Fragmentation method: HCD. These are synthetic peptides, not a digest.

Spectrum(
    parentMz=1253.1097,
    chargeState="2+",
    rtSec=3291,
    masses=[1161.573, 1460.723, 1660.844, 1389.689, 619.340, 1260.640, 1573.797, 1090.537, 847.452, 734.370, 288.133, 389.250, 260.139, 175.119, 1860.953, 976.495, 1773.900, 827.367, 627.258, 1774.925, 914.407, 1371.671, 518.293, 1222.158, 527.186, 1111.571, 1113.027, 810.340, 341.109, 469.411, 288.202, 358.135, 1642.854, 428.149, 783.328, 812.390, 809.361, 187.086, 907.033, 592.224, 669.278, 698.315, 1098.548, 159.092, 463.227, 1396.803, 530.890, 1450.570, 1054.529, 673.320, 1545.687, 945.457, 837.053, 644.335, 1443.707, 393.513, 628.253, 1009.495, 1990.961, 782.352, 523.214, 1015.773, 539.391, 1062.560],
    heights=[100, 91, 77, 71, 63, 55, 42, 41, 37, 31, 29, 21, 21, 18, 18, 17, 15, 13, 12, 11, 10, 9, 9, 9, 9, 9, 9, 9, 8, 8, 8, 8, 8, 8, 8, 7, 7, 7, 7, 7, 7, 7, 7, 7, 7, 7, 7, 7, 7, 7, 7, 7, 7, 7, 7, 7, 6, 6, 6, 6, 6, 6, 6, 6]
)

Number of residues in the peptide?
Length: 23 residues.

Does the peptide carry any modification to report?
No, none.

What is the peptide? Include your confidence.
TWNGGESLSLAEVANELDTETLR [0.99]

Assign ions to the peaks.
W immonium 159.092; y1 175.119; a2 260.139; b2 288.133; y2 288.202; NGGE internal 358.135; y3 389.250; y4 518.293; y5 619.340; y6 734.370; b8-H2O 827.367; y7 847.452; b9-H2O 914.407; y8 976.495; y9 1090.537; y10 1161.573; y11 1260.640; y12-H2O 1371.671; y12 1389.689; y13-NH3 1443.707; y13 1460.723; y14 1573.797; y15 1660.844; y17 1860.953

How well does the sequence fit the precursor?
A theoretical m/z of 1253.1088 puts the error at +0.7 ppm.

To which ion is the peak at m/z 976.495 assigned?
m/z: 976.495 | Ion: y8 | Description: the last 8 residues (ELDTETLR), charge 1+

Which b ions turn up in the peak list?
b2.